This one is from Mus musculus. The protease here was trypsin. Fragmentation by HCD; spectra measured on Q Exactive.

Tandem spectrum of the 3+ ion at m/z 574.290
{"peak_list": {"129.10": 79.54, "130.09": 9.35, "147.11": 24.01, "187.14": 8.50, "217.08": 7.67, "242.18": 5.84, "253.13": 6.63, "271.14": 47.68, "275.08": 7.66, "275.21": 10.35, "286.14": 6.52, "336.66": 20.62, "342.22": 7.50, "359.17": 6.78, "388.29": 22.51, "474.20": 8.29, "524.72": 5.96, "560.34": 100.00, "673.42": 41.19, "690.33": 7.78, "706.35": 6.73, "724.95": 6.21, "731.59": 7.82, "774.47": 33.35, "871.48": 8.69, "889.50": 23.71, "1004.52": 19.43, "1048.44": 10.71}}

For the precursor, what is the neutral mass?
M = (m/z − 1.00728) × 3 = 1719.848 Da.

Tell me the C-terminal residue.
Lysine, i.e. K.

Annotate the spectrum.
y1 147.11; y2 275.21; y3 388.29; y5 560.34; y6 673.42; y7 774.47; y8 889.50; y9 1004.52; y12^2 690.33; b2 342.22; b5^2 359.17; b7^2 474.20; b8 1048.44; b8^2 524.72; y1-H2O 129.10; y1-NH3 130.09; y8-H2O 871.48; internal-TD 217.08; internal-LK 242.18; internal-C[+57.0215]N 275.08; internal-IGD 286.14

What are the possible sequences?
VK[+114.0429]C[+57.0215]NTDDTIGDLKK
Certainty: 0.99

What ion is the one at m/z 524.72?
mz=524.72; ion=b8^2; description=the first 8 residues (VKCNTDDT), charge 2+

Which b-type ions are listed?
b2, b5, b7 and b8.

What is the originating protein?
Ubiquitin-like protein 5 (Ubl5, Q9EPV8), residues 16 to 29 (other genes whose proteins hold it: 1).